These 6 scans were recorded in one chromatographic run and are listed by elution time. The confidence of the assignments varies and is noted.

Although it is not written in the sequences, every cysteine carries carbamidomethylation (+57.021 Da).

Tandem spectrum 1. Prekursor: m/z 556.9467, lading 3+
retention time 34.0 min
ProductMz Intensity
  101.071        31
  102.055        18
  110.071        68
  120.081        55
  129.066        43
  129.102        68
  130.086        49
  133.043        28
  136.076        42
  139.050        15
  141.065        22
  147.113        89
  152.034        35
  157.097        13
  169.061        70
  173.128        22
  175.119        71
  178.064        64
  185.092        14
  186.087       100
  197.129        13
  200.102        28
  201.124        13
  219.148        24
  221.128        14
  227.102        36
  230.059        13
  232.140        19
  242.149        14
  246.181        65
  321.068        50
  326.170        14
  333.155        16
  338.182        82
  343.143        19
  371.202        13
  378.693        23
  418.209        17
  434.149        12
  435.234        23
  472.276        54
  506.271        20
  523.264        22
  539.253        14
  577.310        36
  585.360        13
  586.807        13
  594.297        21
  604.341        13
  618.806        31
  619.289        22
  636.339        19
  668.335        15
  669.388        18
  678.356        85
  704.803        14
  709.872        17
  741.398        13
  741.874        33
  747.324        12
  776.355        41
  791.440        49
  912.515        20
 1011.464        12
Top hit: GQFVM[Oxidation]EHHTLPEVK picked at isotope +1 [highly likely, 95%]
Fragment ions: 186.087 [b2], 147.113 [y1], 169.061 [b2-NH3], 129.102 [y1-H2O], 110.071 [imm. H], 246.181 [y2], 120.081 [imm. F], 472.276 [y4], 130.086 [y1-NH3], 741.874 [y12(2+)], 618.806 [y10(2+)], 101.071 [imm. Q], 636.339 [y11-CH4SO(2+)], 102.055 [imm. E], 709.872 [y12-CH4SO(2+)], 333.155 [b3], 668.335 [y11(2+)], 326.170 [int. PEV], 585.360 [y5], 586.807 [y10-CH4SO(2+)]

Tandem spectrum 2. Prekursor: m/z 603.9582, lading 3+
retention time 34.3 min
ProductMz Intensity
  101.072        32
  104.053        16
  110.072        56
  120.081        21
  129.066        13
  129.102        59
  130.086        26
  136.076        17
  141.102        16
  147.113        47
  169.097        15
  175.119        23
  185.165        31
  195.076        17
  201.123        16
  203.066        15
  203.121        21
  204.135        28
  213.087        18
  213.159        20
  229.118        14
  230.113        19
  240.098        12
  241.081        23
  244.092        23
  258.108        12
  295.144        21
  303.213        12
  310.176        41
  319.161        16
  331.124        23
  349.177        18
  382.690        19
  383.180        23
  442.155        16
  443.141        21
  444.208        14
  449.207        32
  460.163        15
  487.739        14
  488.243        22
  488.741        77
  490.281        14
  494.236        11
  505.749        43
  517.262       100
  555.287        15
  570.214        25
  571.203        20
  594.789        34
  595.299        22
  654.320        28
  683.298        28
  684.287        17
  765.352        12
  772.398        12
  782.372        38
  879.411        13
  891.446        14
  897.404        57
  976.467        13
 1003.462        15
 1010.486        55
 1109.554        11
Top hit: QESDQLVLN[Deamidated]QHPASDK [highly likely, 90%] or QESDQLVLNQ[Deamidated]HPASDK [less likely, 10%]
Localization is not certain.
Fragment ions (top candidate): 517.262 [y5], 129.102 [y1-H2O], 897.404 [y8], 110.072 [imm. H], 1010.486 [y9], 147.113 [y1], 505.749 [y9(2+)], 782.372 [y7], 101.072 [a1], 449.207 [y8(2+)], 185.165 [int. LV-CO], 683.298 [b6-H2O], 654.320 [y6], 130.086 [y1-NH3], 570.214 [b5-H2O], 244.092 [int. DQ], 331.124 [int. SDQ], 241.081 [b2-NH3], 383.180 [y7-NH3(2+)], 443.141 [b4-NH3], 213.159 [int. LV], 571.203 [b5-NH3], 382.690 [y7-H2O(2+)], 230.113 [a2], 349.177 [y3], 684.287 [b6-NH3], 442.155 [b4-H2O], 201.123 [int. LN[Deamidated]-CO], 141.102 [int. PA-CO], 460.163 [b4], 169.097 [int. PA], 203.066 [int. SD], 555.287 [y10(2+)], 444.208 [int. SDQL], 229.118 [int. LN[Deamidated]], 258.108 [b2], 765.352 [y7-NH3], 240.098 [b2-H2O], 1109.554 [y10], 494.236 [int. LN[Deamidated]QH]

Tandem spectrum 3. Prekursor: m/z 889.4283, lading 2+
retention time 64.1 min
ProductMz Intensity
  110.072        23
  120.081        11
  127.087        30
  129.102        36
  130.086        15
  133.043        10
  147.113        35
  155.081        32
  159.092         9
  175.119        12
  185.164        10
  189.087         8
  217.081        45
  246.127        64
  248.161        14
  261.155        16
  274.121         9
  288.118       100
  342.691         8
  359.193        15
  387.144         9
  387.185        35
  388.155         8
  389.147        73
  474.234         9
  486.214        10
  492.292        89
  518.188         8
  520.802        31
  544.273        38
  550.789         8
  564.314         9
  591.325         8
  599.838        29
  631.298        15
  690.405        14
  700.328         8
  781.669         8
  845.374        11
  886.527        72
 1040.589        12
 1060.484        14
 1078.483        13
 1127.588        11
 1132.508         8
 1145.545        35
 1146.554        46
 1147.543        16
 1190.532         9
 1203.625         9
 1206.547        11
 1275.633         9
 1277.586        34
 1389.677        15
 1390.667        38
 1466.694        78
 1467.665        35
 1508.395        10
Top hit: SEAVIAQFYHSPADNK picked at isotope +1 [almost certain, 99%]
Fragment ions: 288.118 [b3], 1146.554 [b10], 217.081 [b2], 1390.667 [y12], 544.273 [y5], 129.102 [y1-H2O], 147.113 [y1], 387.185 [b4], 1277.586 [y11], 110.072 [imm. H], 261.155 [y2], 631.298 [y6], 359.193 [a4], 130.086 [y1-NH3], 1060.484 [y9-H2O], 1078.483 [y9], 1206.547 [y10], 120.081 [imm. F], 189.087 [a2]

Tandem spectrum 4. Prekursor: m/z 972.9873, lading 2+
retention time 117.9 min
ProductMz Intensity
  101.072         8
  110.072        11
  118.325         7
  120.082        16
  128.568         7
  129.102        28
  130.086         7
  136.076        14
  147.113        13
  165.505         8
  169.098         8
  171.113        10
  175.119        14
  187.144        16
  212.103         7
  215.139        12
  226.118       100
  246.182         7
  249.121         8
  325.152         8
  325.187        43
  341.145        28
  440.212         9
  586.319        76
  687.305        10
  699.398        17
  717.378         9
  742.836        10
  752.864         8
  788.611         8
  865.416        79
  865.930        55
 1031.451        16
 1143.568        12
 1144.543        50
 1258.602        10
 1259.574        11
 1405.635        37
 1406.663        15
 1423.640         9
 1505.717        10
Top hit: LTPQVFDCHFLPNEVK picked at isotope +1 [almost certain, 99%]
Fragment ions: 865.416 [y14(2+)], 586.319 [y5], 325.187 [int. PQV], 1405.635 [y11], 129.102 [y1-H2O], 341.145 [int. PNE], 699.398 [y6], 120.082 [imm. F], 187.144 [a2], 147.113 [y1], 1143.568 [y9], 215.139 [b2], 110.072 [imm. H], 1258.602 [y10], 440.212 [int. PNEV], 752.864 [y12(2+)], 101.072 [imm. Q], 130.086 [y1-NH3], 246.182 [y2]

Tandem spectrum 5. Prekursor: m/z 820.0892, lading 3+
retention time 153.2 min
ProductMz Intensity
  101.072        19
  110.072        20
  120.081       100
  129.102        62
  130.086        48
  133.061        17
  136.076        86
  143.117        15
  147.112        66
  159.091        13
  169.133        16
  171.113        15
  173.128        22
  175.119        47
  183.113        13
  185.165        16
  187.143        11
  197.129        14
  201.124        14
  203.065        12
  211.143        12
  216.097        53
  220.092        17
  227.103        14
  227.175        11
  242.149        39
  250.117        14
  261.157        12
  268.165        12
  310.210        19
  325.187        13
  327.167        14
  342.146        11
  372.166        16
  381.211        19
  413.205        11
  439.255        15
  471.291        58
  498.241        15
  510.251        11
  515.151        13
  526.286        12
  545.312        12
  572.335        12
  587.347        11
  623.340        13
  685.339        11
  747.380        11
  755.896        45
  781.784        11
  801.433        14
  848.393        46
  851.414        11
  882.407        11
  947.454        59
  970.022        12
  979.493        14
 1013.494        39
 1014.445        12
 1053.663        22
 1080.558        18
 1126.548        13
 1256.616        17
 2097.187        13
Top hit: SFHVDVYVPPM[Oxidation]IEGNLATPLNK picked at isotope +1 [about even, 60%] or SFHVDVYVP[Oxidation]PMIEGNLATPLNK picked at isotope +1 [less likely, 15%] or SFHVDVYVPP[Oxidation]MIEGNLATPLNK picked at isotope +1 [less likely, 15%]
Localization is not certain.
Fragment ions (top candidate): 120.081 [imm. F], 136.076 [imm. Y], 147.112 [y1], 129.102 [y1-H2O], 947.454 [b8], 471.291 [y4], 130.086 [y1-NH3], 848.393 [b7], 755.896 [y14(2+)], 110.072 [imm. H], 372.166 [b3], 169.133 [int. VP-CO], 197.129 [int. VP], 325.187 [int. PLN], 261.157 [y2], 572.335 [y5], 211.143 [int. PL], 747.380 [y14-NH3(2+)], 685.339 [b6], 851.414 [b15(2+)], 342.146 [int. PPM[Oxidation]]

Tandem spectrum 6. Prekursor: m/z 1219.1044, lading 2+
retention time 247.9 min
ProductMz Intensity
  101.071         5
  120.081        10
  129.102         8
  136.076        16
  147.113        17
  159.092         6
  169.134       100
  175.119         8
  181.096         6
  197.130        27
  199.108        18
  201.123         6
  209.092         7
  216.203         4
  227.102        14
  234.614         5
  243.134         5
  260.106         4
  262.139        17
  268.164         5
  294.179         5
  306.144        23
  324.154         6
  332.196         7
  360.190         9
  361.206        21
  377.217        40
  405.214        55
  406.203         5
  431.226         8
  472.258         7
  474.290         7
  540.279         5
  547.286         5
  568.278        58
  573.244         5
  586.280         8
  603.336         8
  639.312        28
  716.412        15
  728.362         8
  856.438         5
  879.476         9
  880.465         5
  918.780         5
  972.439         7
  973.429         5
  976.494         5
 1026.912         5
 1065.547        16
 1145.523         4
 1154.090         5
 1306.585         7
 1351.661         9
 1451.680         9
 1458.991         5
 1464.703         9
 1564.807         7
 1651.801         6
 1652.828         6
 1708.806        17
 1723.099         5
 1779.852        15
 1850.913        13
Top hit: EPPVYAAGSLEEQWYLEIVDK picked at isotope +1 [almost certain, 99%]
Fragment ions: 169.134 [int. PV-CO], 568.278 [b5-H2O], 405.214 [b4-H2O], 639.312 [b6-H2O], 197.130 [int. PV], 306.144 [b3-H2O], 361.206 [y3], 199.108 [a2], 147.113 [y1], 262.139 [y2], 136.076 [imm. Y], 1065.547 [y8], 1779.852 [y15], 716.412 [y6], 227.102 [b2], 1850.913 [y16], 879.476 [y7], 1451.680 [y11], 360.190 [int. PVY], 431.226 [int. PVYA], 586.280 [b5], 603.336 [y5], 728.362 [b7], 129.102 [y1-H2O], 1564.807 [y12], 209.092 [b2-H2O], 474.290 [y4], 1651.801 [y13], 201.123 [int. SL], 324.154 [b3], 159.092 [imm. W], 294.179 [int. PPV], 101.071 [imm. Q], 243.134 [int. LE], 1154.090 [y20(2+)]

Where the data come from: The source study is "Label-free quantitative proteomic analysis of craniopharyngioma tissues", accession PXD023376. Sample source (organism): Homo sapiens. Label-free proteomic comparison of the two craniopharyngioma subtypes, adamantinomatous (ACP) and papillary (PCP), using frozen tumor tissue. Six ACP and six PCP tumors were each analysed by single-run LC-MS/MS to find subtype-associated protein changes. Sample details: material: tumor tissue; clinical group: adamantinomatous craniopharyngioma. Proteolysis: trypsin. Mass spectrometer: Q Exactive Plus. Fragmentation method: HCD.